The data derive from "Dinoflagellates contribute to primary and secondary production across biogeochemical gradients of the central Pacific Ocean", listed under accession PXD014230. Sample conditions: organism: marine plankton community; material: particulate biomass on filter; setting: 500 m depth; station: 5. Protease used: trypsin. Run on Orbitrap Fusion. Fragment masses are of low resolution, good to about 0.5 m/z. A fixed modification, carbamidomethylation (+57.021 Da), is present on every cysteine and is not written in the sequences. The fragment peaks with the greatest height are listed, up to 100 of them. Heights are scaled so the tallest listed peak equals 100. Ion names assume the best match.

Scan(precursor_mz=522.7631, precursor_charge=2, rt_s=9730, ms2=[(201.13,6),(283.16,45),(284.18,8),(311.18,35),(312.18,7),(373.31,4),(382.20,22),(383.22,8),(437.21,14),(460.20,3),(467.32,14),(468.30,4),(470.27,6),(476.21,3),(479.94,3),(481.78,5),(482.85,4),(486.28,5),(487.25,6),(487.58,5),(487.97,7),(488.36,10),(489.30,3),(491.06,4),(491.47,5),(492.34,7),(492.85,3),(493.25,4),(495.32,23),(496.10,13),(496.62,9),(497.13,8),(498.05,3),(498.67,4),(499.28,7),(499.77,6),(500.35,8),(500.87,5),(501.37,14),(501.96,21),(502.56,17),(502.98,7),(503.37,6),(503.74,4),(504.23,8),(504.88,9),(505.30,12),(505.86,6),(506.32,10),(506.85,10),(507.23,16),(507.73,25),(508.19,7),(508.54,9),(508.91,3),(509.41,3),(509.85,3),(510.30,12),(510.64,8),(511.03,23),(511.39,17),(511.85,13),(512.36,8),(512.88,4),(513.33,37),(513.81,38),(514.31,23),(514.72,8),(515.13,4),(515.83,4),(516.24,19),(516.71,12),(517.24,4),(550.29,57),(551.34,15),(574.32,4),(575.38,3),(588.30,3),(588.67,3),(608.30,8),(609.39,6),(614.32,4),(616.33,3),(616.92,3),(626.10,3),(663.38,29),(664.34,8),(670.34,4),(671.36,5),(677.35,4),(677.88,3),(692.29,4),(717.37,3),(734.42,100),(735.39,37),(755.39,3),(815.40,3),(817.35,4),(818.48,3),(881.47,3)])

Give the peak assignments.
437.21 is y3 +M[+15.9949]DR, 550.29 is y4 +L, 663.38 is y5 +I, 734.42 is y6 +A, 881.47 is y7 +F, 311.18 is b2 +YF, 382.20 is b3 +A, 495.32 is b4 +I, 608.30 is b5 +L, 755.39 is b6 +M[+15.9949], 717.37 is y6-NH3, 283.16 is a2, 467.32 is a4, 513.81 is parent-H2O^2, 383.22 is b3 isotope, 551.34 is y4 isotope, 664.34 is y5 isotope, 735.39 is y6 isotope

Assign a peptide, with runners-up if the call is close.
YFAILM[+15.9949]DR
Estimated confidence: 99%

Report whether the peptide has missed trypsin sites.
None were missed.